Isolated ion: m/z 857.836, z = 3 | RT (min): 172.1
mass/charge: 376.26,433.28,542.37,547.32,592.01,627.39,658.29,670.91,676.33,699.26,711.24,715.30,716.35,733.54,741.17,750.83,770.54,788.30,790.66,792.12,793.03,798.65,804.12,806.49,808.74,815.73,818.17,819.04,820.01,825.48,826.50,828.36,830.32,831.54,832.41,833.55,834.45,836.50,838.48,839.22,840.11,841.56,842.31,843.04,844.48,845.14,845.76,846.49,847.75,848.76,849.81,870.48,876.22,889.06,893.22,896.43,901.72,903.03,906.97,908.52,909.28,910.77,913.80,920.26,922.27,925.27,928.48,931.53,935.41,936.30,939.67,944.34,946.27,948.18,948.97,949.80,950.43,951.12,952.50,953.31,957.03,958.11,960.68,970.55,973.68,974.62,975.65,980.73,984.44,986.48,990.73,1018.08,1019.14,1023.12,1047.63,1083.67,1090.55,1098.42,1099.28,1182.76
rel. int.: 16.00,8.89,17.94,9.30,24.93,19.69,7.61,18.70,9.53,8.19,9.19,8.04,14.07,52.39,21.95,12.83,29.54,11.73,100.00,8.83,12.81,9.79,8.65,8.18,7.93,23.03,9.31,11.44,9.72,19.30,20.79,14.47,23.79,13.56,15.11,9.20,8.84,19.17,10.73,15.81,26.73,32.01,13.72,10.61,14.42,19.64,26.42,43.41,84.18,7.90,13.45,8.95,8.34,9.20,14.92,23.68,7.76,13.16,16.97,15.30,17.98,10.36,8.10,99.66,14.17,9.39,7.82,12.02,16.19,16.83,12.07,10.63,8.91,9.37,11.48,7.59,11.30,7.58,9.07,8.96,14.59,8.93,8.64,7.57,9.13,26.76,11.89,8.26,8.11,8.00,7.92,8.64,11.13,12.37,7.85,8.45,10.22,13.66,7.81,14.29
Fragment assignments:
* 376.26 = y1+ +K[TMT6plex]
* 433.28 = y2+ +G
* 547.32 = y3+ +N
* 676.33 = y4+ +E
* 733.54 = y5+ +G
* 846.49 = y6+ +L
* 974.62 = y7+ +Q
* 922.27 = y16++
* 970.55 = b7+
* 1083.67 = b8+ +L
* 1182.76 = b9+ +V
* 920.26 = b16++
* 790.66 = b14-H2O++
* 975.65 = y7+ isotope
Sequence: [TMT6plex]-IFPAALQLVASGTVQLGENGK[TMT6plex]
Probability: 0.99
Formula: C111[13C]8H197N27[15N]2O33
Intensity explained: 26%
Cleavages seen: 11 of 20
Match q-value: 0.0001
Source protein: Trifunctional purine biosynthetic protein adenosine-3 (GART, P22102)
Location: 983-1003
Residues the ladder does not order: I1-A5, L6-Q7, A10-V14

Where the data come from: The specimen is from Homo sapiens. Conditions of this sample: material: cells; health: high grade serous ovarian cancer; extract: acetyl-lysine peptide enrichment (acetylome); multiplexed conditions: cell line pairs (platinum-sensitive and resistant), carboplatin 8 h, 24 h or vehicle, plus bridge channel. Digestion enzyme: trypsin. The fragmentation method was CID, and the measurements were made on Orbitrap Fusion. The fragment scans are low resolution (about ±0.5 m/z).